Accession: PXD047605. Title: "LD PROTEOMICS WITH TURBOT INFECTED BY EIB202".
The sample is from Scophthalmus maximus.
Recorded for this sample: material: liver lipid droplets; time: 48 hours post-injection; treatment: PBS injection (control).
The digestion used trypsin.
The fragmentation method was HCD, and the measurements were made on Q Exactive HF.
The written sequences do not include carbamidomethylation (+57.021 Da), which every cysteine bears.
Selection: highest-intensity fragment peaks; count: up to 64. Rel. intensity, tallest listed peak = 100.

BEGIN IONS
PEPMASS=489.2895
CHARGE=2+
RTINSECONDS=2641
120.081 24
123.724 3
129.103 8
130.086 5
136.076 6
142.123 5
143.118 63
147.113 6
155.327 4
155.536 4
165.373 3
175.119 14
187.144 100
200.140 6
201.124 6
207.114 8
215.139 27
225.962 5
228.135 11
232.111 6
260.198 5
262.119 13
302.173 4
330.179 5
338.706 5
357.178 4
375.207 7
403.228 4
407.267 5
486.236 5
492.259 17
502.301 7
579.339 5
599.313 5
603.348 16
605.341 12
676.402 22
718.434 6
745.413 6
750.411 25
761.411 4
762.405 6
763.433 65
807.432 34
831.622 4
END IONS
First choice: TISPATFLK, 99%
Chemical formula: C46H76N10O13; Precursor error: +5.2 ppm; Neutral mass: 976.564 Da
Interpreted peaks: 147.113 y1; 260.198 y2; 407.267 y3; 676.402 y6; 338.706 y6++; 763.433 y7; 215.139 b2; 302.173 b3; 129.103 y1-H2O; 130.086 y1-NH3; 745.413 y7-H2O; 187.144 a2; 201.124 internal-IS; 357.178 internal-SPAT; 120.081 imm. F